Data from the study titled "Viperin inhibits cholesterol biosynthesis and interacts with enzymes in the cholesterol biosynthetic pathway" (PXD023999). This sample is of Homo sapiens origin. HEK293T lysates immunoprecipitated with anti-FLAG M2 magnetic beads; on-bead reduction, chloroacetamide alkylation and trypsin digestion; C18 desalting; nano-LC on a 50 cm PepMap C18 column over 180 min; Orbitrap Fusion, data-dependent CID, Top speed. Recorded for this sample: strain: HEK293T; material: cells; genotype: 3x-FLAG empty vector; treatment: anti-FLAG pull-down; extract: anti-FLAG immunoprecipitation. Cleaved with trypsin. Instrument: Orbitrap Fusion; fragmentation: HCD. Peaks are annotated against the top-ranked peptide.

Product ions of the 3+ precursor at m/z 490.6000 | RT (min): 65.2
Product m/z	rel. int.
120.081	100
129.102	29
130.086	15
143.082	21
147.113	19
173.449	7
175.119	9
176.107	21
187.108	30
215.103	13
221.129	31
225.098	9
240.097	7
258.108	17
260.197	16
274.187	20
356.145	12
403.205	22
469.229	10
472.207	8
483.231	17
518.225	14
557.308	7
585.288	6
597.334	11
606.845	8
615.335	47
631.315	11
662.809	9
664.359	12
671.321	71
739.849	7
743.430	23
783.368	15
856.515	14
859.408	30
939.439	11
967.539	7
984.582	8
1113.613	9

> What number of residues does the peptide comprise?
Residues: 13.

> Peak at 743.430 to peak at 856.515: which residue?
Gap of 113.085 observed, consistent with residue mass 113.084 for leucine or isoleucine (L/I).

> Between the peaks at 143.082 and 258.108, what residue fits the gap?
The peaks are 115.026 apart, matching aspartate (D) with residue mass 115.027.

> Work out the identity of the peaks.
y1 +K = 147.11, y2 +I = 260.20, y5 +PEE = 615.34, y6 +K = 743.43, y7 +L = 856.52, y9 +EQ = 1113.61, y9 2+ = 557.31, y10 2+ +V = 606.85, y11 2+ +D = 664.36, b2 +AA = 143.08, b3 +D = 258.11, y1-H2O = 129.10, y1-NH3 = 130.09, y8-NH3 = 967.54, b3-H2O = 240.10, internal-PEE = 356.15, internal-PEEI = 469.23, internal-DVEQ = 472.21

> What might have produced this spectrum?
AADVEQLKPEEIK
How sure: confident